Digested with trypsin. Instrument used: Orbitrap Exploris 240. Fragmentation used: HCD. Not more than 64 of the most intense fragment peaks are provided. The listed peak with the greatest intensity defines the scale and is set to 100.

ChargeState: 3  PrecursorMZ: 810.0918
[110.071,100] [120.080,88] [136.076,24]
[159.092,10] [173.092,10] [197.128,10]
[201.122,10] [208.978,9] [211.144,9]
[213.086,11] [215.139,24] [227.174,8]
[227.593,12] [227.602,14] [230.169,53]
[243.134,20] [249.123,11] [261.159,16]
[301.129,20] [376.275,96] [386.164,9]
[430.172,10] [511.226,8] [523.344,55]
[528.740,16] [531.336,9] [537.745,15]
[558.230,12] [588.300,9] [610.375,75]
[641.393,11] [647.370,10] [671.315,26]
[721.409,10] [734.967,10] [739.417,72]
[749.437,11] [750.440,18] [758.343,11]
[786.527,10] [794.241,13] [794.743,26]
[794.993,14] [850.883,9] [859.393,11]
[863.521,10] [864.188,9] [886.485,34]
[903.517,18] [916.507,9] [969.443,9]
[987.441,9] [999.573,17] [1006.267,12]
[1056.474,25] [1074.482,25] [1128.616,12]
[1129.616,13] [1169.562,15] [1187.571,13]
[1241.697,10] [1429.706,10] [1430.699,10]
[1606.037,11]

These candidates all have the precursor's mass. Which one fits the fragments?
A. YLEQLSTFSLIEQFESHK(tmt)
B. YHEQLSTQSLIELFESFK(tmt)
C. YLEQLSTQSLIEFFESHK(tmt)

Answer: B, YHEQLSTQSLIELFESFK(tmt).

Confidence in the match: very strong, 99%
Annotated peaks: 110.071 [imm(H)]; 120.080 [imm(F)]; 136.076 [imm(Y)]; 201.122 [int LS]; 215.139 [int IE-CO]; 227.174 [int LI]; 230.169 [cleaved tag]; 243.134 [int IE]; 261.159 [int LF]; 301.129 [b_2]; 376.275 [y_1]; 430.172 [b_3]; 523.344 [y_2]; 528.740 [b_9-H2O(2+)]; 537.745 [b_9(2+)]; 558.230 [b_4]; 610.375 [y_3]; 671.315 [b_5]; 721.409 [y_10(2+)]; 739.417 [y_4]; 758.343 [b_6]; 859.393 [b_7]; 886.485 [y_5]; 969.443 [b_8-H2O]; 999.573 [y_6]; 1056.474 [b_9-H2O]; 1074.482 [b_9]; 1128.616 [y_7]; 1129.616 [y_7 M+1]; 1169.562 [b_10-H2O]; 1187.571 [b_10]; 1241.697 [y_8]; 1429.706 [b_12]; 1430.699 [b_12 M+1]